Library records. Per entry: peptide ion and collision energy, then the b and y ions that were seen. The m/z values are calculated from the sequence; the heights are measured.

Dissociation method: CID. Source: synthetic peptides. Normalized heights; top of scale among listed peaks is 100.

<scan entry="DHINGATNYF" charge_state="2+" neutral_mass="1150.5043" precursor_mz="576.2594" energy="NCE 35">
<mz>166.086 253.093 269.124 304.643 329.150 355.167 366.177 412.188 443.193 480.220 493.720 518.746 537.242 544.240 608.279 615.277 672.299 709.326 786.342 823.369 899.426 986.433</mz>
<intensity>7 1 1 1 14 1 6 2 5 22 100 3 2 14 16 1 2 8 2 23 1 39</intensity>
<ion>"y1" "b2" "b5(2+)" "b6(2+)" "y2" "b7(2+)" "b3" "b8(2+)" "y3" "b4" "b9(2+)" "y9(2+)" "b5" "y4" "b6" "y5" "y6" "b7" "y7" "b8" "y8" "b9"</ion>
</scan>

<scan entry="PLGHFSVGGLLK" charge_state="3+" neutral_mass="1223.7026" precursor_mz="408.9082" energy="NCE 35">
<mz>147.113 187.144 203.116 211.144 244.166 260.197 268.166 276.650 293.700 320.166 337.216 369.700 373.281 398.211 405.224 410.750 426.722 430.302 479.279 483.264 487.324 507.790 539.806 552.293 564.332 586.392 639.325 673.424 738.393 795.415 820.493 852.436 957.552 965.520</mz>
<intensity>10 1 6 8 2 6 2 27 6 65 6 10 4 4 1 1 8 11 14 18 86 91 4 4 100 66 8 51 2 1 10 5 1 9</intensity>
<ion>"y1" "y3(2+)" "b4(2+)" "b2" "y5(2+)" "y2" "b3" "b5(2+)" "y6(2+)" "b6(2+)" "y7(2+)" "b7(2+)" "y3" "b8(2+)" "b4" "y8(2+)" "b9(2+)" "y4" "y9(2+)" "b10(2+)" "y5" "y10(2+)" "b11(2+)" "b5" "y11(2+)" "y6" "b6" "y7" "b7" "b8" "y8" "b9" "y9" "b10"</ion>
</scan>

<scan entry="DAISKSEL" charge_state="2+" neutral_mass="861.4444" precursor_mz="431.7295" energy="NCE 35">
<mz>238.639 300.155 301.661 338.697 387.187 476.271 515.282 563.304 602.314 676.388 731.357 747.425</mz>
<intensity>1 54 7 1 11 17 2 49 2 100 30 1</intensity>
<ion>"y4(2+)" "b3" "b6(2+)" "y6(2+)" "b4" "y4" "b5" "y5" "b6" "y6" "b7" "y7"</ion>
</scan>